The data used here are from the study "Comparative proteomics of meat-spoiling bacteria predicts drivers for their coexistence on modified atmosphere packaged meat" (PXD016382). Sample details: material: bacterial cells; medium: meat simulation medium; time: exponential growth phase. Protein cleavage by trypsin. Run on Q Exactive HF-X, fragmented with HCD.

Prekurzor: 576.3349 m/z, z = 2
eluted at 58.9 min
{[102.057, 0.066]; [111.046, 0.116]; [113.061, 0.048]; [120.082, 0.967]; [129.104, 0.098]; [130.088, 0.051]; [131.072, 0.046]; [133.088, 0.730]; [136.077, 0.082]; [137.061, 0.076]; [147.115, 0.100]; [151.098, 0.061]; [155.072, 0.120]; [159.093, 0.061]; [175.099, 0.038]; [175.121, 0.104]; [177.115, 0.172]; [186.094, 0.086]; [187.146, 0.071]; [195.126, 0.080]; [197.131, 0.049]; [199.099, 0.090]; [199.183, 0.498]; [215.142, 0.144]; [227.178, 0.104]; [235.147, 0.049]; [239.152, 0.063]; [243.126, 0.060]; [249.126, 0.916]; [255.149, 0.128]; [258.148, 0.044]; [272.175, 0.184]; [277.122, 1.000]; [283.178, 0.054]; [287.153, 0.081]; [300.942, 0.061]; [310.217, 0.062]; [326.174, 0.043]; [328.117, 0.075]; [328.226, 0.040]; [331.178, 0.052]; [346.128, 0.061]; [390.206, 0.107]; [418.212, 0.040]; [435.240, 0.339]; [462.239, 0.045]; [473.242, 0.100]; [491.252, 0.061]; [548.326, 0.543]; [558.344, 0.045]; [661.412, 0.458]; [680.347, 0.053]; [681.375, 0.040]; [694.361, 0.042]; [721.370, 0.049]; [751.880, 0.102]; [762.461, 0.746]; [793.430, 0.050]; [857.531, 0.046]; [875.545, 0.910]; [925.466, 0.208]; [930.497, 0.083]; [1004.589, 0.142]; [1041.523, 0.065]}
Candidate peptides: {"FELTLLYPR": "very strong, 99%"}
Mods: none | Chemical formula: C56H86N12O14 | Error: +14.4 ppm | Cleavages seen: 8 of 8 | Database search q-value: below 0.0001 | Precursor neutral mass: 1150.655 Da
Matched peaks: 175.121 = y1, 272.175 = y2, 435.240 = y3, 548.326 = y4, 661.412 = y5, 762.461 = y6, 875.545 = y7, 1004.589 = y8, 277.122 = b2, 390.206 = b3, 491.252 = b4, 255.149 = y2-NH3, 418.212 = y3-NH3, 857.531 = y7-H2O, 473.242 = b4-H2O, 249.126 = a2, 187.146 = LT-CO internal, 197.131 = LT-H2O internal, 215.142 = LT internal, 310.217 = LTL-H2O internal, 328.226 = LTL internal, 102.057 = Imm-E, 120.082 = Imm-F, 136.077 = Imm-Y
Looks chimeric with: LIDTEVQHLAFWEK [z=3] - 147.115 = y1, 227.178 = b2, 462.239 = y3, 680.347 = y5, 793.430 = y6, 930.497 = y7